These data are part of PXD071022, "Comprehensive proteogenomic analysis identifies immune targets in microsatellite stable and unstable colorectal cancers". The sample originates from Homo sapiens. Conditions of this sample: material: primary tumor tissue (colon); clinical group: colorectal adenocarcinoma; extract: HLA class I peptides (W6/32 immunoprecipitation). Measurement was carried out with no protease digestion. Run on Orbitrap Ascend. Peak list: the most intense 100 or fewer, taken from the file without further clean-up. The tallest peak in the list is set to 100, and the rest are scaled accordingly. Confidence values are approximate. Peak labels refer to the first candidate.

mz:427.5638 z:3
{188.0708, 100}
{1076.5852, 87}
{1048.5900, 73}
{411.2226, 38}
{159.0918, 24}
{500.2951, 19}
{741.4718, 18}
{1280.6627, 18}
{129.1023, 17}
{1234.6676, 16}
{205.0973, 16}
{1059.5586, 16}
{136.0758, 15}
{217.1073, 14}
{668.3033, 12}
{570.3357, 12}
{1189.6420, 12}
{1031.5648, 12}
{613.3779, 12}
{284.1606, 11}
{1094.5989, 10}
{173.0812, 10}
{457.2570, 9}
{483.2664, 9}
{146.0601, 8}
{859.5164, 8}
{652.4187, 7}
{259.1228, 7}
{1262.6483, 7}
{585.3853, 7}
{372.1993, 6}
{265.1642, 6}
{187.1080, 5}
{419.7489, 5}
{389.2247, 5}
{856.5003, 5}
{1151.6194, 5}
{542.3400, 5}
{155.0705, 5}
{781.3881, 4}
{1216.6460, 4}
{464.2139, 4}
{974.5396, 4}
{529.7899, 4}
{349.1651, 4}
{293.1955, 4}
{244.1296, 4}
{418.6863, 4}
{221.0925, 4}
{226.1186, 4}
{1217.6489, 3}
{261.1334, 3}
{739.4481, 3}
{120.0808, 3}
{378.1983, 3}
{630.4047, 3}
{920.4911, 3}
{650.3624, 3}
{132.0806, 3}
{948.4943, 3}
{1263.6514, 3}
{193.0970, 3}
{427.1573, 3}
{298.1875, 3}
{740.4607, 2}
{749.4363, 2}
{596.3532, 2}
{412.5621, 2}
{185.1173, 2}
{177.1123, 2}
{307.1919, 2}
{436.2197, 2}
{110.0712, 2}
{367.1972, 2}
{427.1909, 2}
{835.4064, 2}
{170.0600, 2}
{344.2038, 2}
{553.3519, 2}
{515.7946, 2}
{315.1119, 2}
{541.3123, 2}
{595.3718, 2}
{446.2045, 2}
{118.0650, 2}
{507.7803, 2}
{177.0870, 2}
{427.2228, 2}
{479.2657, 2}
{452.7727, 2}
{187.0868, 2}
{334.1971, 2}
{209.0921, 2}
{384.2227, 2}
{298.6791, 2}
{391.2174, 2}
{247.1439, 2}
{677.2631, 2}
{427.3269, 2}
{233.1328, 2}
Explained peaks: y1 +W (205.0973) | y5 (668.3033) | y6 +I (781.3881) | b3 +RTN (372.1993) | b4 +K (500.2951) | b5 +I (613.3779) | b5++ (307.1919) | b6 +K (741.4718) | b7 +D (856.5003) | b9 +GY (1076.5852) | y1-H2O (187.0868) | b4-NH3 (483.2664) | b5-H2O (595.3718) | b5-NH3 (596.3532) | b5-H2O++ (298.1875) | b5-NH3++ (298.6791) | b7-H2O++ (419.7489) | b9-NH3 (1059.5586) | b9-H2O++ (529.7899) | a3 (344.2038) | a5 (585.3853) | a9 (1048.5900) | internal KDGY (464.2139) | imm. Y (136.0758) | imm. W (159.0918)
Leading candidate: RTNKIKDGYW
Probability correct: 99%
Close rivals: n/a
Elemental formula: C58H89N17O16; Mass error: +1.8 ppm; Share of listed intensity explained: 42%; From protein: Phospholipid-transporting ATPase ABCA1 (ABCA1, O95477); Protein's organism: Homo sapiens; Order not shown by the fragments: R1-N3, G8-Y9